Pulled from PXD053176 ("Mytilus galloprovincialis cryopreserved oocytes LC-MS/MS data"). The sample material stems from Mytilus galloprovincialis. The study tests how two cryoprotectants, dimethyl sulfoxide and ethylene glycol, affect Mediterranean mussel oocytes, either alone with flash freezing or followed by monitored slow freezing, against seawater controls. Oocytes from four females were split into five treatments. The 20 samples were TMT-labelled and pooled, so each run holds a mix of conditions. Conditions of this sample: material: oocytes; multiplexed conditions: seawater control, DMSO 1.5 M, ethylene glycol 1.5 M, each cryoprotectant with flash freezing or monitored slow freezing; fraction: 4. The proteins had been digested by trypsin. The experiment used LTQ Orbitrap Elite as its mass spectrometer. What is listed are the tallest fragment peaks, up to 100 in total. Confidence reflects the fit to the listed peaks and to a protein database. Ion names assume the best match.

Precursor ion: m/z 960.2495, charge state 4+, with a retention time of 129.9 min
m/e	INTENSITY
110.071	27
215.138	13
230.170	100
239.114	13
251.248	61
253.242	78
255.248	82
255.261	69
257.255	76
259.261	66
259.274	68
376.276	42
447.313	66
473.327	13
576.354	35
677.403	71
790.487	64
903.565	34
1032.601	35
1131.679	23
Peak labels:
imm H	110.071
intact tag	230.170
y1	376.276
y2	447.313
y3	576.354
y4	677.403
y5	790.487
y6	903.565
y7	1032.601
y8	1131.679
Sequences that fit:
1. (tmt)-STAGGK(tmt)PM(ox)EITGTHTEMTSDEAVELITEAK(tmt) (low, 55%)
2. (tmt)-STAGGK(tmt)PMEITGTHTEM(ox)TSDEAVELITEAK(tmt) (very low, 35%)
Species: Mytilus galloprovincialis | Observed mass: 3836.969 Da